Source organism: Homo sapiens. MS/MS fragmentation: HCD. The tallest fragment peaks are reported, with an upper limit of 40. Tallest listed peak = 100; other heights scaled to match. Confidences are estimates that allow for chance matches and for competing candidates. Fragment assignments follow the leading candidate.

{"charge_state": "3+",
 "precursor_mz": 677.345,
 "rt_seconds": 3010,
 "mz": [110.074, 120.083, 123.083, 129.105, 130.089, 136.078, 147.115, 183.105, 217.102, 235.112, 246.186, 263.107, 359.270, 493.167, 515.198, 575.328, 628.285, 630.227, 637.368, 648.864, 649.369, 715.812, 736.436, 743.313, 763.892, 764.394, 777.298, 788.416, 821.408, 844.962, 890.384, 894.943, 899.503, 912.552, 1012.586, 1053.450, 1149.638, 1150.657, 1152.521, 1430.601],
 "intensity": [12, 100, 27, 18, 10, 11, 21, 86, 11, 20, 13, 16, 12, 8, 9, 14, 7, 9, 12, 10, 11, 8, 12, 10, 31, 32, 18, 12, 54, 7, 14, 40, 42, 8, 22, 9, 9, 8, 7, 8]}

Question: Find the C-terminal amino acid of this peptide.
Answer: The residue is lysine (K).

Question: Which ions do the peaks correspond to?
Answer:
147.115: y1 +K
246.186: y2 +V
359.270: y3 +L
637.368: y5 +YD
736.436: y6 +V
899.503: y7 +Y
1012.586: y8 +I
575.328: y9 2+ +H
648.864: y10 2+ +F
763.892: y12 2+ +DD
821.408: y13 2+ +D
894.943: y14 2+ +F
129.105: y1-H2O
130.089: y1-NH3
235.112: internal-FD-CO
263.107: internal-FD
493.167: internal-FDDD
515.198: internal-DDFH
110.074: Imm-H
120.083: Imm-F
136.078: Imm-Y
649.369: y10 2+ isotope
764.394: y12 2+ isotope

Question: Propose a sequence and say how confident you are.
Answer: IKFDDDFHIYVYDLVK (confidence 99%)

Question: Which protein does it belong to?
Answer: Spindlin-2A (SPIN2A, Q99865), residues 241 to 256 (shared; other genes: 3).